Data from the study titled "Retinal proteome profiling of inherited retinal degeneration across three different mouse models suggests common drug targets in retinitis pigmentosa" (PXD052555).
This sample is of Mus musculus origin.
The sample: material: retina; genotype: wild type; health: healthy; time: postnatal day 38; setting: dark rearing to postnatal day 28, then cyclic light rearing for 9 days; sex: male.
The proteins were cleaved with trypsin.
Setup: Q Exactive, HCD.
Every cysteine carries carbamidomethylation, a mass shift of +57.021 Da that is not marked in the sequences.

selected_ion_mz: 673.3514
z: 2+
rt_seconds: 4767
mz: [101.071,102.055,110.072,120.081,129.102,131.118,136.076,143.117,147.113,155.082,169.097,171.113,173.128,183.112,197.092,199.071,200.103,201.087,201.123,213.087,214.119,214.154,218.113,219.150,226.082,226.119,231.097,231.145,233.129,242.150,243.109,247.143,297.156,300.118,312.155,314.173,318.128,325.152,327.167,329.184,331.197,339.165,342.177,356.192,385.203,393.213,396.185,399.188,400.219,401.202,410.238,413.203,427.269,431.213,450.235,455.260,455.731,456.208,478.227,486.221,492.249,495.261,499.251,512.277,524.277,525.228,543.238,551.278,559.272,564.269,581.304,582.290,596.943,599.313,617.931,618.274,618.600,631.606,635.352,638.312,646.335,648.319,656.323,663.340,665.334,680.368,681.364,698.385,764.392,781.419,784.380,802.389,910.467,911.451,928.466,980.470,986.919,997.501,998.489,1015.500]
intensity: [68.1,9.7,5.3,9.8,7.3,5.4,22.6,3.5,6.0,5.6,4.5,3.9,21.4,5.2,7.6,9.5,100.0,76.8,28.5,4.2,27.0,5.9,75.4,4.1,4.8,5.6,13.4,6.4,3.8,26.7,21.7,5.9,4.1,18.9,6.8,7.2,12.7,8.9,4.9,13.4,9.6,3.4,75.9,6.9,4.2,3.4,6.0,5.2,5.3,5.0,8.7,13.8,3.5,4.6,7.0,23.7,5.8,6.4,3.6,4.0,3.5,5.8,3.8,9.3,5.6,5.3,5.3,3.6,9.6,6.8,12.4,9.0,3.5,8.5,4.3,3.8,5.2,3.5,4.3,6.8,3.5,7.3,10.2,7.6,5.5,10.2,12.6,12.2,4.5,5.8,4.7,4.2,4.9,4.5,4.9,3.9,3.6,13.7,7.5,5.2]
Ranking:
1. VNQIGSVTESLQA [50%]
2. VNQIGSVTESIQA [50%]
Mass alone cannot separate the I and L versions.
Observed mass: 1344.688 Da
Matched peaks (top candidate): imm(Q) = 101.071 | imm(E) = 102.055 | b2-NH3 = 197.092 | y2-H2O = 200.103 | y2-NH3 = 201.087 | b2 = 214.119 | y2 = 218.113 | internal-TES-H2O = 300.118 | y3-NH3 = 314.173 | internal-TES = 318.128 | b3-NH3 = 325.152 | internal-SLQ = 329.184 | y3 = 331.197 | b3 = 342.177 | internal-NQI = 356.192 | y4-H2O = 400.219 | y4-NH3 = 401.202 | a4 = 427.269 | internal-TESL = 431.213 | b4 = 455.260 | b5-NH3 = 495.261 | b5 = 512.277 | b6-H2O = 581.304 | b6-NH3 = 582.290 | b6 = 599.313 | y6 = 648.319 | b7-H2O = 680.368 | b7 = 698.385 | b8-H2O = 781.419 | b9-H2O = 910.467 | b9-NH3 = 911.451 | b9 = 928.466 | b10-H2O = 997.501 | b10 = 1015.500